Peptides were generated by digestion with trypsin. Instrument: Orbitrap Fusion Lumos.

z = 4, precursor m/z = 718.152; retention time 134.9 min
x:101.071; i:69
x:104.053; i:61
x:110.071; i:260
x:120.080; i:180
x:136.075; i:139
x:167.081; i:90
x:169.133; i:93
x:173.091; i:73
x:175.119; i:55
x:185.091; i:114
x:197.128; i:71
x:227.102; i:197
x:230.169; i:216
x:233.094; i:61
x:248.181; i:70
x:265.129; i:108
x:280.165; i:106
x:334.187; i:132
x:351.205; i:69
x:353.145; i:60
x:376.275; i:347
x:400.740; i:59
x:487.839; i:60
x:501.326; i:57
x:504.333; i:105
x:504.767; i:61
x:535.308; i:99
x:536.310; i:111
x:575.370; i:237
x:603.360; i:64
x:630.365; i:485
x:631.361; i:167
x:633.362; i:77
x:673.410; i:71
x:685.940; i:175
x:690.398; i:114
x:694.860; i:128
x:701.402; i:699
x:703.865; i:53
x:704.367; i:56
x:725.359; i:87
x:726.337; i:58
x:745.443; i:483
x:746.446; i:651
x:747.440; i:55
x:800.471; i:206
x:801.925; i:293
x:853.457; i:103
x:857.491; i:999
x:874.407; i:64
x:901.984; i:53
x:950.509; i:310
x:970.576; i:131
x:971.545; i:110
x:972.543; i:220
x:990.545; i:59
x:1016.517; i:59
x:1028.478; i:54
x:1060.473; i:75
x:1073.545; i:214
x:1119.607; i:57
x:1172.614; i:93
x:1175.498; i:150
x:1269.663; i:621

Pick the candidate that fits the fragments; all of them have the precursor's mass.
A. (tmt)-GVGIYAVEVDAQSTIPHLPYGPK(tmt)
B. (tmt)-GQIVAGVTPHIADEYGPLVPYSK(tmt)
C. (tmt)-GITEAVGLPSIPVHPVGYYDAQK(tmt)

C, sequence (tmt)-GITEAVGLPSIPVHPVGYYDAQK(tmt). Ion matches (b and y): 1 for A, 1 for B and 19 for C.

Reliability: 99%
Peak annotations: 376.275 y1; 504.333 y2; 575.370 y3; 690.398 y4; 853.457 y5; 1016.517 y6; 1073.545 y7; 1172.614 y8; 1269.663 y9; 703.865 y10^2; 801.925 y12^2; 901.984 y14^2; 950.509 y15^2; 501.326 b3; 630.365 b4; 701.402 b5; 800.471 b6; 857.491 b7; 970.576 b8; 694.860 y10-18^2; 673.410 a5; 167.081 internal PS-18; 169.133 internal PV-28; 185.091 internal PS; 197.128 internal PV; 334.187 internal PVH; 101.071 immonium Q; 110.071 immonium H; 136.075 immonium Y; 230.169 tag ion; 704.367 y10^2 iso1